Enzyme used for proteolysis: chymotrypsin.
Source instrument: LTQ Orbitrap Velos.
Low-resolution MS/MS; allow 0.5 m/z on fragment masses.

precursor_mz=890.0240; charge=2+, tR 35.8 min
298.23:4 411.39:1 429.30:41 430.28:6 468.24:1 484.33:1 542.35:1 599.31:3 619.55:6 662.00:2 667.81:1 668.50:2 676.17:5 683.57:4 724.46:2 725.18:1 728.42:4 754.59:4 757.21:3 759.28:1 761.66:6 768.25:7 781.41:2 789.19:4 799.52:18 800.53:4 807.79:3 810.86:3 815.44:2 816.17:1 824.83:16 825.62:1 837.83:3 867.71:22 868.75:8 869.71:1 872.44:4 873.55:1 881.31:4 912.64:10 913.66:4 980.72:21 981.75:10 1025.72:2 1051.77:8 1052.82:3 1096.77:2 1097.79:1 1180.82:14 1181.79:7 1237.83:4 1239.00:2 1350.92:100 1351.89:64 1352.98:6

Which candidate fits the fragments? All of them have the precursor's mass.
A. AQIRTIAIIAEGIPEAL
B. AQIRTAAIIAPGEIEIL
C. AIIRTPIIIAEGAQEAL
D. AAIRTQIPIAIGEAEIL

Option A.

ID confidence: very high
Peak identities: 429.30 -> y4 | 430.28 -> y4 M+1 | 599.31 -> y6 | 619.55 -> b12^2 | 683.57 -> b6 | 728.42 -> y7 | 754.59 -> b7 | 799.52 -> y8 | 800.53 -> y8 M+1 | 824.83 -> b16^2 | 867.71 -> b8 | 868.75 -> b8 M+1 | 881.31 -> parent-18^2 | 912.64 -> y9 | 913.66 -> y9 M+1 | 980.72 -> b9 | 981.75 -> b9 M+1 | 1051.77 -> b10 | 1052.82 -> b10 M+1 | 1096.77 -> y11 | 1097.79 -> y11 M+1 | 1180.82 -> b11 | 1181.79 -> b11 M+1 | 1237.83 -> b12 | 1239.00 -> b12 M+1 | 1350.92 -> b13 | 1351.89 -> b13 M+1